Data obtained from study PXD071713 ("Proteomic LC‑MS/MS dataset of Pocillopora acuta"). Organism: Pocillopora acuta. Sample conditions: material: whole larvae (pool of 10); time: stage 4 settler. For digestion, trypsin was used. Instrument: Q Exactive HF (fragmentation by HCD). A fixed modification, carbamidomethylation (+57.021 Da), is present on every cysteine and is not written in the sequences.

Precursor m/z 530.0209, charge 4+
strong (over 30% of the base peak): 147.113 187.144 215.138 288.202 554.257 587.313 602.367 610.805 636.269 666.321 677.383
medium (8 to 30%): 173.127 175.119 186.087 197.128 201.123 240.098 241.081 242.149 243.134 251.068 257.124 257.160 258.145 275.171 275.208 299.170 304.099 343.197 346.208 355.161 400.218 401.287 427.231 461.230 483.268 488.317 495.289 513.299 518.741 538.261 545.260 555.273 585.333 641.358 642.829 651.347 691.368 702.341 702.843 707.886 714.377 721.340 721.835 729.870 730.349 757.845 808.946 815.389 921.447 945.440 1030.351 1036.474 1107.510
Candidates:
* TIQGLQQQIADTEHAHAQK (fairly high, 90%)
PTMs: none; Precursor mass error: -5.5 ppm; Share of listed intensity explained: 53%; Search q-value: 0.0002; Protein: Rootletin-like coiled-coil domain-containing protein (pdam_00009995, A0A3M6V0K0); Location: 1952-1970; Order not shown by the fragments: T1-I2, T12-E13, H14-A15
Assignments: 147.113 is y_1+, 275.171 is y_2+, 346.208 is y_3+, 483.268 is y_4+, 691.368 is y_6+, 921.447 is y_8+, 461.230 is y_8++, 1036.474 is y_9+, 518.741 is y_9++, 1107.510 is y_10+, 554.257 is y_10++, 610.805 is y_11++, 215.138 is b_2+, 343.197 is b_3+, 400.218 is b_4+, 513.299 is b_5+, 641.358 is b_6+, 257.160 is y_2-H2O+, 258.145 is y_2-NH3+, 545.260 is y_10-H2O++, 666.321 is y_12-NH3++, 730.349 is y_13-NH3++, 197.128 is b_2-H2O+, 495.289 is b_5-H2O+, 187.144 is a_2+, 186.087 is int QG, 242.149 is int IQ, 257.124 is int QQ, 299.170 is int IQG, 427.231 is int QGLQ